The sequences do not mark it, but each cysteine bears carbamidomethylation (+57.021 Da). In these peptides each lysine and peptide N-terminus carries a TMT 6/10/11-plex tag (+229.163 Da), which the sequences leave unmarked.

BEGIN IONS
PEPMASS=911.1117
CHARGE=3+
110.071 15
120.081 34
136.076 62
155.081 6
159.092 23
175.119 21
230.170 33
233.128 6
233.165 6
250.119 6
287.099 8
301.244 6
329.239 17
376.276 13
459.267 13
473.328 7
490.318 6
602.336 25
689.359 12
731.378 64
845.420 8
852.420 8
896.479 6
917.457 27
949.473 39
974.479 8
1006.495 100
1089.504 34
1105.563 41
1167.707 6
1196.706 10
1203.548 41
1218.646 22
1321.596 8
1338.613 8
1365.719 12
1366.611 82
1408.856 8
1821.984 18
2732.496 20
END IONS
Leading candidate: VTGDEWGDNYFLVGPYTEQGVR
Confidence: very high
Alternatives: none close
PTMs: only the fixed ones
Formula: C121[13C]4H180N29[15N]O39
Precursor error: +0.2 ppm
Matched intensity: 84%
Bonds covered: 16 of 21
Protein match: Glycogen [starch] synthase, muscle (GYS1, P13807)
Precursor neutral mass: 2730.313 Da
Stretches of unproven order: T2-D4, T17-E18, Q19-V21
Peak labels: {"1006.495": "y9", "1366.611": "b10", "731.378": "b5", "136.076": "imm Y", "1105.563": "y10", "1203.548": "b9", "949.473": "y8", "120.081": "imm F", "1089.504": "b8", "230.170": "cleaved tag", "917.457": "b6", "602.336": "b4", "159.092": "imm W", "1218.646": "y11", "175.119": "y1", "329.239": "b1", "459.267": "y4", "1365.719": "y12", "689.359": "y6", "287.099": "internal-GDN", "974.479": "b7", "852.420": "y7", "1338.613": "a10", "155.081": "internal-GP", "301.244": "a1"}

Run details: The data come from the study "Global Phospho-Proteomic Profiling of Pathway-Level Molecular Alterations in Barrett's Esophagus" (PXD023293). Material from Homo sapiens was analysed. Sample details: material: esophageal biopsy; multiplexed: Barrett's esophagus, paired adjacent normal and non-Barrett's control biopsies. Enzyme used for proteolysis: trypsin. MS used: Q Exactive HF-X. Note that fragments of known charge are reported as if singly charged.